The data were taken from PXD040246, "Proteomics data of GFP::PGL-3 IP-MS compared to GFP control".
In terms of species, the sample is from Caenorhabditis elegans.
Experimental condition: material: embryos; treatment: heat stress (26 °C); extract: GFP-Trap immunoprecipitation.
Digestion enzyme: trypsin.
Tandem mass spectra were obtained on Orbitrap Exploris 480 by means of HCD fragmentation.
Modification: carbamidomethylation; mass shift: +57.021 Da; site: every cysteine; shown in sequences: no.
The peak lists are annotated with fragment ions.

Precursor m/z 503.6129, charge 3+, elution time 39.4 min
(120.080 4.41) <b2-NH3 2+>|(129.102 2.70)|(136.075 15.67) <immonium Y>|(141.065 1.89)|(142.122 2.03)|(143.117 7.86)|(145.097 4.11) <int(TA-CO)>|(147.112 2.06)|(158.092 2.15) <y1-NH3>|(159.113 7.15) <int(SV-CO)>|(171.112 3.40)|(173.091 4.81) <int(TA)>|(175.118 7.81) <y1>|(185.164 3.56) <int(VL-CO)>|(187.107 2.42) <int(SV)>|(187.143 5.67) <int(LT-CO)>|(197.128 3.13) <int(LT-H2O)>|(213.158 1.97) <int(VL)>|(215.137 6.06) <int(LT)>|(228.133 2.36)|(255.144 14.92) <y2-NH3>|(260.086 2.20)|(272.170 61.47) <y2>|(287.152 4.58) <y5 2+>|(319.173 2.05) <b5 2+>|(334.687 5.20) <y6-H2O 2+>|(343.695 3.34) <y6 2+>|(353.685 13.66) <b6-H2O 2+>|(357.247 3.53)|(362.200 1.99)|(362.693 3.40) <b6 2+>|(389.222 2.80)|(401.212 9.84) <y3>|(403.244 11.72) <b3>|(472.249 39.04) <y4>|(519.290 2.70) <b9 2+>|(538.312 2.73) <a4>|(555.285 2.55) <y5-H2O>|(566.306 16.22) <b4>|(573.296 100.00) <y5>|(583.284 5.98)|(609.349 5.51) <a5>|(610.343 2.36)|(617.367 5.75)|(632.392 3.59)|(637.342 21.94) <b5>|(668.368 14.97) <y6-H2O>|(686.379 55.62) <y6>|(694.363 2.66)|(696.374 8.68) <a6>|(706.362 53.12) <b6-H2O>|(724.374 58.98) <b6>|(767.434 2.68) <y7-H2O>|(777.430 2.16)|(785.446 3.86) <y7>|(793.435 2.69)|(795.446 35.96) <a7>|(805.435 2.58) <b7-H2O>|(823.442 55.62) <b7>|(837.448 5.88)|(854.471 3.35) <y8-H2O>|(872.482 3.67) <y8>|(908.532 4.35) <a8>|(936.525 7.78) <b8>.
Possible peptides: {"RVFYASVLTAEPR": "99%"}
Mods: none
Chemical formula: C69H109N19O19
Precursor error: +1.4 ppm
Explained intensity: 92%
Backbone bonds with an ion: 10 of 12
Protein's organism: Caenorhabditis elegans
Order taken from the database: R1-F3